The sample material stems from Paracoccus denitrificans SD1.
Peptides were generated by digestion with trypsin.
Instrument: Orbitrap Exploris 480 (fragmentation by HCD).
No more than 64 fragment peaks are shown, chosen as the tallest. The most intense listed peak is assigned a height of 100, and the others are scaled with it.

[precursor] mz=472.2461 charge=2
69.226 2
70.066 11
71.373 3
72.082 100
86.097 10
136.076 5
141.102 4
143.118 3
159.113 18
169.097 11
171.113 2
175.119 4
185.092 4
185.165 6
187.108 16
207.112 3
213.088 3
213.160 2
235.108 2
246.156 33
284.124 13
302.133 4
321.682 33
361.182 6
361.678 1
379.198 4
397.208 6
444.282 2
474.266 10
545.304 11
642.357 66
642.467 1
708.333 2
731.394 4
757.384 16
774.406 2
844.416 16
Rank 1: VSDPALDAR
ID confidence: 0.99
Mods: none | Protein: DUF3576 domain-containing protein (Pden_2764, A1B5Q4) | Residues: 121-129 | Organism: Paracoccus denitrificans | Neutral mass: 942.478 Da
Ions assigned:
immonium P 70.07
immonium V 72.08
immonium L/I 86.10
a2 159.11
b2-H2O 169.10
y1 175.12
int(DP-CO) 185.09
b2 187.11
int(DP) 213.09
y2 246.16
b3-H2O 284.12
b3 302.13
y6 2+ 321.68
y3 361.18
y7 2+ 379.20
int(DPAL) 397.21
y4 474.27
y5 545.30
y6 642.36
y7 757.38
y8 844.42